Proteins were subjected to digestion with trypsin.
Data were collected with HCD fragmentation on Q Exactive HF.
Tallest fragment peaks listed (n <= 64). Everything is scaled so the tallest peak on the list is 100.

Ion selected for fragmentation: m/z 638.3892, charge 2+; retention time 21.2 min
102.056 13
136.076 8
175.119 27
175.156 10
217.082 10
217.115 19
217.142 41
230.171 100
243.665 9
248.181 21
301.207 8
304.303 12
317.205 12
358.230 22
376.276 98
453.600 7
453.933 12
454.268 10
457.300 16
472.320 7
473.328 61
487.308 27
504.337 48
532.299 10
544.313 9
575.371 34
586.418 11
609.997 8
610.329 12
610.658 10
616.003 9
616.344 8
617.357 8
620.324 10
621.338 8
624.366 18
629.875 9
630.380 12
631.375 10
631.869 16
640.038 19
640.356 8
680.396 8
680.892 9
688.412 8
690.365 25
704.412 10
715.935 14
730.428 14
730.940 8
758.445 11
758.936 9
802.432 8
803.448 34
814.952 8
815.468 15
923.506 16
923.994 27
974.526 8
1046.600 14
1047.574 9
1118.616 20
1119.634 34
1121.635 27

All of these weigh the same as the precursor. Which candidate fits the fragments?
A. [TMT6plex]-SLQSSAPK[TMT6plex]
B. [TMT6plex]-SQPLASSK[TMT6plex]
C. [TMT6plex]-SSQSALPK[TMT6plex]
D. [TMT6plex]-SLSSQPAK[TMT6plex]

The answer is C, [TMT6plex]-SSQSALPK[TMT6plex]. Count the b and y ions that match: 4 for A, 2 for B, 7 for C and 2 for D.

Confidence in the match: 98%
Ion assignments:
mz,ion
376.28,y1 +K[TMT6plex]
473.33,y2 +P
586.42,y3 +L
317.21,b1 +[TMT6plex]-S
532.30,b3 +SQ
690.37,b5 +SA
803.45,b6 +L
629.88,p-NH3++
230.17,whole tag
630.38,p-NH3++ M+1